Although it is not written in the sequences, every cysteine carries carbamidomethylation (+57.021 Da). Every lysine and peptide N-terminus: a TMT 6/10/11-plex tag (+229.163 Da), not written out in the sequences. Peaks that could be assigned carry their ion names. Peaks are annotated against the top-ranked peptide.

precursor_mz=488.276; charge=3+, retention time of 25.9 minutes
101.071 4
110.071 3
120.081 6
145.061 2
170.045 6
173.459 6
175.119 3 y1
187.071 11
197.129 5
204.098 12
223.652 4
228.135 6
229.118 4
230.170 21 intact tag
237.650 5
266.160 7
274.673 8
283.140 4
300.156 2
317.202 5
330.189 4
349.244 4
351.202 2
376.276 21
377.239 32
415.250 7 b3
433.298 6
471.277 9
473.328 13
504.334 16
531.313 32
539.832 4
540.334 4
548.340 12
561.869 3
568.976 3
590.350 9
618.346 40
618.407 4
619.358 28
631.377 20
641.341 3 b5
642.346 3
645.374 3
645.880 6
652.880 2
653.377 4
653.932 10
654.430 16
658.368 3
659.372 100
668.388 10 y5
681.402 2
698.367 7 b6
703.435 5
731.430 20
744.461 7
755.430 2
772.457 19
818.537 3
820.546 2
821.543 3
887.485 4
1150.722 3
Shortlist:
* AGGPEGPPWLPR (90%)
Formula: C65[13C]4H104N17[15N]O17
Cleavages seen: 5 of 11
Protein: Tubulin--tyrosine ligase-like protein 12 (TTLL12, Q14166)
Protein positions: 378-389
Stretches of unproven order: A1-G3, P4-E5, P8-P11
Probably mixed in: SPGFILDQK, 3+, precursor 488.29. Ions: 376.28: y1; 471.28: b3; 504.33: y2; 618.35: b4; 619.36: y3; 731.43: b5

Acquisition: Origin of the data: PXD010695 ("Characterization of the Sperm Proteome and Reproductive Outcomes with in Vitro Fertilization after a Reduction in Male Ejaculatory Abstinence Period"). Material from Homo sapiens was analysed. Experimental condition: material: sperm from semen; clinical group: normal. Digestion protease: trypsin. Which instrument and fragmentation? Orbitrap Fusion and HCD.